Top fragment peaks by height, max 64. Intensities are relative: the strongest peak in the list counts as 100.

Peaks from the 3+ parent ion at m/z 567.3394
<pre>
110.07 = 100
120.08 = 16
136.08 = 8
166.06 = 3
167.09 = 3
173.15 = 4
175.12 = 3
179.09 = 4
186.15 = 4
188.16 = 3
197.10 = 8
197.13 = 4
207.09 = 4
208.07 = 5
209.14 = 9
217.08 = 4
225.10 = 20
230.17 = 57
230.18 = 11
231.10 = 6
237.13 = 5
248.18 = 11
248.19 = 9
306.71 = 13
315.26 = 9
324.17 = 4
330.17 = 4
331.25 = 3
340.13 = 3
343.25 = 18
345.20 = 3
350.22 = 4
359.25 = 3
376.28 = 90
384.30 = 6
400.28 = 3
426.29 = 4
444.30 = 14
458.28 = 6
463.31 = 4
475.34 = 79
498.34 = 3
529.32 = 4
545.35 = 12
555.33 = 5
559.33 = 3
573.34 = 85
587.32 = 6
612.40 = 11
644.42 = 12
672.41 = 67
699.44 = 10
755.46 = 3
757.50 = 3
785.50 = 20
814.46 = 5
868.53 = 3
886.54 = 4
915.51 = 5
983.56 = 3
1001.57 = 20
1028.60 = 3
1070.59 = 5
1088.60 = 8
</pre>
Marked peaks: {"110.07": "immonium H", "197.10": "internal-SH-CO", "207.09": "internal-SH-H2O", "209.14": "internal-HV-CO", "217.08": "internal-TD", "225.10": "internal-SH", "230.17": "tag ion", "231.10": "internal-TE", "237.13": "internal-HV", "306.71": "y3++", "315.26": "a1+", "324.17": "internal-SHV", "330.17": "internal-TEV", "340.13": "internal-DSH", "343.25": "b1+", "350.22": "y4++", "359.25": "y1-NH3+", "376.28": "y1+", "426.29": "b2-H2O+", "444.30": "b2+", "475.34": "y2+", "545.35": "a3+", "555.33": "b3-H2O+", "573.34": "b3+", "612.40": "y3+", "644.42": "a4+", "672.41": "b4+", "699.44": "y4+", "757.50": "a5+", "785.50": "b5+", "814.46": "y5+", "868.53": "b6-H2O+", "886.54": "b6+", "915.51": "y6+", "983.56": "b7-H2O+", "1001.57": "b7+", "1028.60": "y7+", "1070.59": "b8-H2O+", "1088.60": "b8+"}
Possible peptides:
  (+229.16)-LTEVLTDSHVK(+229.16)	99%
PTMs: a TMT 6/10/11-plex tag on the N-terminus and a TMT 6/10/11-plex tag on K11
Formula: C70[13C]8H132N16[15N]2O23
Calculated monoisotopic mass: 1698.9922 Da
Matched intensity: 85%
Backbone bonds with an ion: 10 of 10
Species: Homo sapiens

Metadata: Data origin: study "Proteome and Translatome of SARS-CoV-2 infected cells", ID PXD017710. Sample from Homo sapiens. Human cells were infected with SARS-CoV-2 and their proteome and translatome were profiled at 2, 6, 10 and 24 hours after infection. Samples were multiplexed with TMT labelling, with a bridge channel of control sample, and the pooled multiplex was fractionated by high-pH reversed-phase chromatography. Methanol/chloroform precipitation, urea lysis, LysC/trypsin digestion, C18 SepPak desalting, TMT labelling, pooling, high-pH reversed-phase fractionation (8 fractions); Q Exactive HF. Conditions of this sample: run type: fraction series; material: cells; fraction: 5. Enzyme used for proteolysis: trypsin. MS2 spectra: HCD, acquired on Q Exactive HF.